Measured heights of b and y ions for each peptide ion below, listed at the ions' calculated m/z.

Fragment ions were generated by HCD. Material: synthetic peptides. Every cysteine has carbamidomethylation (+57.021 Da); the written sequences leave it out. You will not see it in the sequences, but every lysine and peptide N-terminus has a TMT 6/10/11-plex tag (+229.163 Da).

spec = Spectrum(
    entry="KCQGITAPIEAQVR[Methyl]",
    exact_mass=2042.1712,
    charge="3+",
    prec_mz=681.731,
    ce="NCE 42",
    peak_list=[(189.135,74,"y1"),(288.203,6,"y2"),(294.218,7,"b1^2"),(374.233,13,"b2^2"),(413.743,5,"y7^2"),(416.262,7,"y3"),(438.262,38,"b3^2"),(466.773,100,"b4^2"),(487.299,38,"y4"),(523.315,48,"b5^2"),(573.839,68,"b6^2"),(587.428,8,"b1"),(609.357,79,"b7^2"),(616.341,28,"y5"),(657.884,8,"b8^2"),(714.426,15,"b9^2"),(729.425,15,"y6"),(778.947,15,"b10^2"),(826.478,51,"y7"),(875.517,4,"b3"),(897.515,16,"y8"),(932.539,11,"b4"),(998.563,24,"y9"),(1045.623,7,"b5"),(1111.647,4,"y10"),(1146.671,7,"b6"),(1168.668,8,"y11"),(1217.708,5,"b7"),(1296.727,2,"y12"),(1456.758,5,"y13")]
)

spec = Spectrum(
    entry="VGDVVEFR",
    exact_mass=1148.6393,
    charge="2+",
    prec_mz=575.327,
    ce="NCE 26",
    peak_list=[(175.119,16,"y1"),(322.187,100,"y2"),(329.239,10,"b1"),(386.260,2,"b2"),(501.287,44,"b3"),(600.355,10,"b4"),(649.367,39,"y5"),(699.424,18,"b5"),(821.415,14,"y7"),(828.466,94,"b6"),(975.535,12,"b7")]
)

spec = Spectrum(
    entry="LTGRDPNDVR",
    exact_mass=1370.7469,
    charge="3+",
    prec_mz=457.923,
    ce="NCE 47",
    peak_list=[(175.119,55,"y1"),(274.187,100,"y2"),(329.216,7,"b4^2"),(343.254,15,"b1"),(386.729,11,"b5^2"),(389.214,2,"y3"),(435.256,2,"b6^2"),(444.302,7,"b2"),(492.277,4,"b7^2"),(501.323,6,"b3"),(503.257,2,"y4"),(549.791,3,"b8^2"),(600.310,12,"y5")]
)

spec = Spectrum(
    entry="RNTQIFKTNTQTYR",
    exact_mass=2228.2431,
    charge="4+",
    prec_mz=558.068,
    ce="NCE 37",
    peak_list=[(175.119,100,"y1"),(365.214,33,"b4^2"),(521.312,33,"b9^3"),(554.995,33,"b10^3"),(597.681,67,"b11^3"),(620.846,33,"y8^2"),(631.363,33,"b12^3"),(685.718,33,"b13^3"),(694.380,67,"y9^2"),(750.922,33,"y10^2")]
)

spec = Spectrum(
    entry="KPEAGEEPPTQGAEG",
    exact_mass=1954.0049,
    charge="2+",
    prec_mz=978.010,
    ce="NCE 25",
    peak_list=[(205.082,2,"y2"),(461.199,7,"y5"),(587.428,34,"b1"),(600.337,11,"b7^2"),(648.864,26,"b8^2"),(659.299,8,"y7"),(697.390,4,"b9^2"),(747.914,18,"b10^2"),(756.352,100,"y8"),(811.943,57,"b11^2"),(813.523,4,"b3"),(840.454,30,"b12^2"),(875.972,58,"b13^2"),(884.561,6,"b4"),(885.395,4,"y9"),(940.494,51,"b14^2"),(1070.625,15,"b6"),(1199.667,96,"b7"),(1296.720,5,"b8"),(1368.591,10,"y14"),(1494.820,7,"b10")]
)

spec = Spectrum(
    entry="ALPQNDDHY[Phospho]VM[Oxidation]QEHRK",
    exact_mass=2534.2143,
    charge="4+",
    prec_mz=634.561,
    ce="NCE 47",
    peak_list=[(266.692,2,"y2^2"),(301.207,63,"b1"),(335.222,20,"y3^2"),(376.276,19,"y1"),(399.743,2,"y4^2"),(414.291,100,"b2"),(463.772,5,"y5^2"),(511.344,2,"b3"),(532.377,2,"y2"),(560.783,7,"b8^2"),(639.403,9,"b4"),(669.436,4,"y3"),(682.298,3,"b9^2"),(798.478,2,"y4"),(868.473,4,"b6"),(983.500,12,"b7")]
)

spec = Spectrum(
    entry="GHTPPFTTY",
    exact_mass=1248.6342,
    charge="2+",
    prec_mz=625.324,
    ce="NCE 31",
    peak_list=[(182.081,10,"y1"),(283.129,21,"y2"),(287.192,3,"b1"),(311.679,4,"b4^2"),(360.206,4,"b5^2"),(384.177,2,"y3"),(424.251,28,"b2"),(433.740,24,"b6^2"),(484.264,9,"b7^2"),(525.298,100,"b3"),(534.787,4,"b8^2"),(622.351,3,"b4"),(628.298,5,"y5"),(725.350,43,"y6"),(826.398,1,"y7"),(866.472,22,"b6"),(967.520,6,"b7"),(1068.568,1,"b8")]
)

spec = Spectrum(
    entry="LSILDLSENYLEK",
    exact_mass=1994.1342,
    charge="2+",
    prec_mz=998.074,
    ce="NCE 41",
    peak_list=[(343.254,58,"b1"),(376.276,54,"y1"),(430.286,100,"b2"),(505.318,33,"y2"),(543.370,45,"b3"),(618.402,22,"y3"),(656.454,24,"b4"),(771.481,100,"b5"),(781.466,13,"y4"),(884.565,15,"b6"),(895.509,10,"y5"),(971.597,9,"b7"),(1024.551,4,"y6"),(1100.640,7,"b8"),(1111.583,8,"y7"),(1214.683,10,"b9"),(1224.667,7,"y8"),(1339.694,3,"y9"),(1377.746,2,"b10"),(1452.778,3,"y10"),(1652.894,1,"y12")]
)

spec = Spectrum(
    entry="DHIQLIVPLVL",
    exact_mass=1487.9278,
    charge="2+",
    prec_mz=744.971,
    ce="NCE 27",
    peak_list=[(231.170,14,"y2"),(344.254,2,"y3"),(418.745,76,"b5^2"),(441.307,99,"y4"),(475.287,99,"b6^2"),(482.256,2,"b2"),(524.821,100,"b7^2"),(540.376,11,"y5"),(573.348,24,"b8^2"),(595.340,4,"b3"),(629.890,22,"b9^2"),(679.424,7,"b10^2"),(723.399,5,"b4"),(836.483,8,"b5"),(949.567,25,"b6"),(1048.635,86,"b7"),(1258.772,2,"b9")]
)

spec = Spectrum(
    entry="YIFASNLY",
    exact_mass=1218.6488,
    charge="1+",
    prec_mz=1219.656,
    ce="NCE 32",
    peak_list=[(295.165,1,"y2"),(393.234,100,"b1"),(506.318,95,"b2"),(653.386,71,"b3"),(724.423,47,"b4"),(811.455,27,"b5"),(925.498,29,"b6"),(1038.582,8,"b7")]
)

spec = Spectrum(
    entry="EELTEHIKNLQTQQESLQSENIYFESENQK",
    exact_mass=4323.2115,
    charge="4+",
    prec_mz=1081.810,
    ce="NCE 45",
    peak_list=[(359.213,34,"b1"),(376.276,100,"y1"),(484.748,28,"b6^2"),(488.255,38,"b2"),(504.334,28,"y2"),(518.296,21,"b9^3"),(541.290,8,"b7^2"),(555.991,17,"b10^3"),(598.677,33,"b11^3"),(601.339,35,"b3"),(618.377,41,"y3"),(632.359,12,"b12^3"),(675.046,17,"b13^3"),(702.387,24,"b4"),(719.919,38,"b8^2"),(747.420,15,"y4"),(760.746,9,"b15^3"),(776.940,53,"b9^2"),(831.430,87,"b5"),(833.482,42,"b10^2"),(834.452,42,"y5"),(897.512,51,"b11^2"),(948.036,12,"b12^2"),(963.494,28,"y6"),(968.489,53,"b6"),(1012.065,21,"b13^2"),(1081.573,74,"b7"),(1110.563,27,"y7"),(1140.615,17,"b15^2"),(1273.626,21,"y8")]
)